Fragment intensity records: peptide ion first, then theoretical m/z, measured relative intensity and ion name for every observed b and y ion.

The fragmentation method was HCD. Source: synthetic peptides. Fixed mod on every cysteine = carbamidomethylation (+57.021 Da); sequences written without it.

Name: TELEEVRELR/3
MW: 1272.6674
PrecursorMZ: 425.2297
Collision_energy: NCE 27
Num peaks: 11
175.119 19 y1
231.098 127 b2
287.177 4 y4++
288.203 67 y2
336.711 60 y5++
344.182 5 b3
401.233 54 y6++
417.246 7 y3
465.754 170 y7++
522.296 999 y8++
586.817 286 y9++

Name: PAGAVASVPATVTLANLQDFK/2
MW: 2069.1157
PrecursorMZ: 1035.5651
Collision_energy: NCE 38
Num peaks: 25
147.113 40 y1
169.097 213 b2
226.119 494 b3
294.181 129 y2
297.156 999 b4
396.224 391 b5
409.208 80 y3
467.261 193 b6
537.267 87 y4
554.293 86 b7
650.351 95 y5
653.362 16 b8
709.388 7 y13++
750.414 29 b9
764.394 113 y6
835.431 108 y7
948.515 50 y8
1049.563 59 y9
1148.631 21 y10
1249.679 20 y11
1320.716 9 y12
1417.769 134 y13
1516.837 7 y14
1603.869 11 y15
1674.906 6 y16

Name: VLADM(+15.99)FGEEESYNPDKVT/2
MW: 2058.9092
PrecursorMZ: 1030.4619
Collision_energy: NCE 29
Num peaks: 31
120.066 11 y1
213.160 824 b2
219.134 22 y2
284.197 128 b3
347.229 223 y3
399.224 234 b4
462.256 73 y4
546.259 138 b5
559.309 999 y5
673.352 381 y6
693.328 110 b6
750.349 42 b7
836.415 78 y7
879.392 113 b8
921.399 13 b16++
923.447 233 y8
970.933 21 b17++
1008.434 82 b9
1052.490 168 y9
1137.477 77 b10
1181.532 169 y10
1224.509 24 b11
1310.575 92 y11
1367.596 470 y12
1501.615 66 b13
1514.665 232 y13
1598.668 23 b14
1661.700 50 y14
1713.695 25 b15
1776.727 35 y15
1847.764 22 y16

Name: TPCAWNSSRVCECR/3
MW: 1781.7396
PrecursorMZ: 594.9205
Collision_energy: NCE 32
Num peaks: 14
175.119 44 y1
199.108 78 b2
335.150 115 y2
359.138 19 b3
430.175 20 b4
483.716 13 y7++
527.232 59 y8++
584.253 214 y9++
624.223 18 y4
677.293 543 y10++
712.812 697 y11++
723.291 17 y5
792.827 999 y12++
841.353 185 y13++

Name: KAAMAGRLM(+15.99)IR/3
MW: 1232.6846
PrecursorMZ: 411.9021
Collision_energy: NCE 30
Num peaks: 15
175.119 84 y1
200.139 20 b2
271.176 18 b3
288.203 30 y2
381.226 14 y6++
402.217 5 b4
416.745 48 y7++
435.238 6 y3
473.752 17 b9++
482.265 97 y8++
517.784 519 y9++
530.294 9 b10++
548.323 15 y4
553.302 999 y10++
946.496 6 b9

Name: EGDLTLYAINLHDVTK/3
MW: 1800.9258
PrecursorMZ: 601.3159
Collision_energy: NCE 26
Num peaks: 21
147.113 185 y1
187.071 163 b2
302.098 233 b3
347.229 119 y3
413.725 117 y7++
415.182 150 b4
470.267 105 y8++
505.785 301 y9++
516.230 109 b5
587.317 896 y10++
599.315 238 y5
643.859 719 y11++
694.383 999 y12++
712.399 92 y6
750.925 270 y13++
808.438 258 y14++
826.442 352 y7
836.949 137 y15++
863.415 129 b8
939.526 171 y8
1010.563 179 y9

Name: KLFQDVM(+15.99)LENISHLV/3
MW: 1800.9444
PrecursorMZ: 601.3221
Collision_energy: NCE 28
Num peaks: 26
118.086 45 y1
228.134 59 y4++
231.170 65 y2
242.186 110 b2
316.674 55 b5++
366.208 120 b6++
368.229 272 y3
389.255 106 b3
439.726 392 b7++
455.261 575 y4
462.761 48 y8++
496.268 52 b8++
517.313 999 b4
568.345 209 y5
585.813 47 y10++
632.340 639 b5
643.326 49 y11++
674.352 51 b11++
682.388 748 y6
731.409 995 b6
780.890 74 y13++
811.431 399 y7
878.444 604 b7
924.515 307 y8
991.528 244 b8
1120.571 59 b9

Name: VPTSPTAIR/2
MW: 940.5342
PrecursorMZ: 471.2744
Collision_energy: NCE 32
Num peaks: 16
175.119 93 y1
197.128 147 b2
230.648 3 y4++
279.174 142 y5++
288.203 16 y2
298.176 40 b3
322.690 37 y6++
359.240 25 y3
385.208 27 b4
421.740 999 y8++
460.288 59 y4
557.341 619 y5
644.373 704 y6
654.346 5 b7
745.420 922 y7
842.473 256 y8

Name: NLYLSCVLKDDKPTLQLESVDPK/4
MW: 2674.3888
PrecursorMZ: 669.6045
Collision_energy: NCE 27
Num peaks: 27
147.113 34 y1
228.134 289 b2
244.166 999 y2
359.193 17 y3
391.198 116 b3
504.282 9 b4
545.293 34 y5
546.299 14 b9++
613.835 68 y11++
642.358 11 y17+++
674.336 51 y6
695.701 18 y18+++
724.712 133 y19+++
725.374 107 b12++
735.396 24 y13++
762.407 273 y20+++
787.420 46 y7
792.909 18 y14++
811.417 49 b21+++
816.761 795 y21+++
854.456 31 y22+++
856.957 25 y15++
913.499 31 y16++
915.478 23 y8
1028.562 14 y9
1086.564 19 y19++
1226.663 21 y11

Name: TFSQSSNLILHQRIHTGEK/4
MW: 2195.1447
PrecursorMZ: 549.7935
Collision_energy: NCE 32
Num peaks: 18
147.113 203 y1
249.123 208 b2
333.177 57 y3
336.155 42 b3
434.225 128 y4
484.767 171 y8++
553.297 288 y9++
571.283 99 y5
578.320 125 y15+++
609.839 468 y10++
650.017 73 y17+++
666.381 443 y11++
722.923 151 y12++
779.944 202 y13++
823.460 315 y14++
866.976 999 y15++
968.527 82 y8
1105.586 38 y9

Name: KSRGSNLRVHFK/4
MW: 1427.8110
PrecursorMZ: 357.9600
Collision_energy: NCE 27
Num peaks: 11
147.113 242 y1
294.181 125 y2
405.235 34 y10+++
428.242 200 b11+++
431.240 23 y3
434.246 999 y11+++
450.262 57 b8++
499.796 28 b9++
529.299 47 y9++
530.309 33 y4
568.326 150 b10++

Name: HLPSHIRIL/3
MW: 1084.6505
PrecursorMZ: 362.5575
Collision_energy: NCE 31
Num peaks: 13
132.102 171 y1
245.186 65 y2
251.150 999 b2
326.219 221 y5++
369.735 107 y6++
401.287 469 y3
418.261 122 y7++
421.243 87 b7++
435.235 190 b4
514.371 811 y4
651.430 255 y5
738.462 260 y6
835.515 80 y7